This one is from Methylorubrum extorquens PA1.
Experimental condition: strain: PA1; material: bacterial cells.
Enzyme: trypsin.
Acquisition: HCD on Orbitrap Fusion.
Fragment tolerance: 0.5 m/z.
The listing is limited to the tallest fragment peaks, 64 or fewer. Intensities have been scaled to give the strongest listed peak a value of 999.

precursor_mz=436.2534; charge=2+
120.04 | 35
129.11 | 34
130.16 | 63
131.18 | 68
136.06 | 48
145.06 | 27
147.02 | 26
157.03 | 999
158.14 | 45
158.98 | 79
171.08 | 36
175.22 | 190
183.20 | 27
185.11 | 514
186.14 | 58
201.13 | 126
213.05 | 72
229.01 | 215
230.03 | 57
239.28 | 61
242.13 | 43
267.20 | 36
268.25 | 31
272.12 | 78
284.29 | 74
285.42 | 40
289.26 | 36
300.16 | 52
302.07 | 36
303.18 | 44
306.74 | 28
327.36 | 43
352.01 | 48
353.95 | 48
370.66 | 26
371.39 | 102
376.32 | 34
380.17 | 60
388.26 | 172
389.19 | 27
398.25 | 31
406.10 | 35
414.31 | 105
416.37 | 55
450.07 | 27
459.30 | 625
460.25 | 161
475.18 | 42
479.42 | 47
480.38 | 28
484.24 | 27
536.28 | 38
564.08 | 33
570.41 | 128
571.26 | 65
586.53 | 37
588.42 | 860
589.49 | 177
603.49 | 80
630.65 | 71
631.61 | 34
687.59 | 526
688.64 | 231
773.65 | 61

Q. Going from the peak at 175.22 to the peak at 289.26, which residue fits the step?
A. A residue mass of 114.04, that of asparagine (N), matches the observed gap of 114.04.

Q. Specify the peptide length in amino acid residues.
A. The peptide has 8 residues.

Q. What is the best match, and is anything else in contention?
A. ALVEAVNR [99%]

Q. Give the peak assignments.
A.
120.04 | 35 ?
129.11 | 34 ?
130.16 | 63 ?
131.18 | 68 ?
136.06 | 48 ?
145.06 | 27 ?
147.02 | 26 ?
157.03 | 999 a2 or y1-H2O
158.14 | 45 ?
158.98 | 79 ?
171.08 | 36 ?
175.22 | 190 y1
183.20 | 27 ?
185.11 | 514 b2
186.14 | 58 ?
201.13 | 126 ?
213.05 | 72 ?
229.01 | 215 ?
230.03 | 57 ?
239.28 | 61 ?
242.13 | 43 ?
267.20 | 36 ?
268.25 | 31 ?
272.12 | 78 ?
284.29 | 74 b3
285.42 | 40 ?
289.26 | 36 y2
300.16 | 52 ?
302.07 | 36 ?
303.18 | 44 ?
306.74 | 28 ?
327.36 | 43 ?
352.01 | 48 ?
353.95 | 48 ?
370.66 | 26 ?
371.39 | 102 ?
376.32 | 34 ?
380.17 | 60 ?
388.26 | 172 y3
389.19 | 27 y3 13C
398.25 | 31 ?
406.10 | 35 ?
414.31 | 105 ?
416.37 | 55 ?
450.07 | 27 ?
459.30 | 625 y4
460.25 | 161 y4 13C
475.18 | 42 ?
479.42 | 47 ?
480.38 | 28 ?
484.24 | 27 ?
536.28 | 38 ?
564.08 | 33 ?
570.41 | 128 y5-H2O
571.26 | 65 ?
586.53 | 37 ?
588.42 | 860 y5
589.49 | 177 y5 13C
603.49 | 80 ?
630.65 | 71 ?
631.61 | 34 ?
687.59 | 526 y6
688.64 | 231 y6 13C
773.65 | 61 ?

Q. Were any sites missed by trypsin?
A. No.

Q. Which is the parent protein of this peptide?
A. Bifunctional NAD(P)H-hydrate repair enzyme (nnrE, A0AAX3WP31), residues 144 to 151.